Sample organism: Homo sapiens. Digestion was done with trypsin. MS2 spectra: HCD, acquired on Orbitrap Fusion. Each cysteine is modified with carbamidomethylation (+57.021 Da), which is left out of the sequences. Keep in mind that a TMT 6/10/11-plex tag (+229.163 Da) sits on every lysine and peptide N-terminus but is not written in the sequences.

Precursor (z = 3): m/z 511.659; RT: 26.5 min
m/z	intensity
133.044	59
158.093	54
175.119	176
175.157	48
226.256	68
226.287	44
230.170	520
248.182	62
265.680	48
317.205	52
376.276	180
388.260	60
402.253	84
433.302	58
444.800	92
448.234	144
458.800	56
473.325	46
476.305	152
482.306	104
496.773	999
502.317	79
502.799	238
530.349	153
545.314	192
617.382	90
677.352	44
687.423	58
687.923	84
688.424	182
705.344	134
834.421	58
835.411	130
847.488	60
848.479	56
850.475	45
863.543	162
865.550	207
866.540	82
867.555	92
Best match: KESLSPGK - 0.90
Modified residues: only the fixed ones; Elemental formula: C60[13C]12H124N13[15N]3O19; Explained intensity: 24%; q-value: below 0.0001; Protein match: Nexilin (NEXN, Q0ZGT2); Position in protein: 239-246; Organism: Homo sapiens; Residues the ladder does not order: K1-S3
Ions assigned:
cleaved tag 230.170
y3²⁺ 265.680
y1 376.276
b3²⁺ 402.253
y2 433.302
b4²⁺ 458.800
b5²⁺ 502.317
y3 530.349
y4 617.382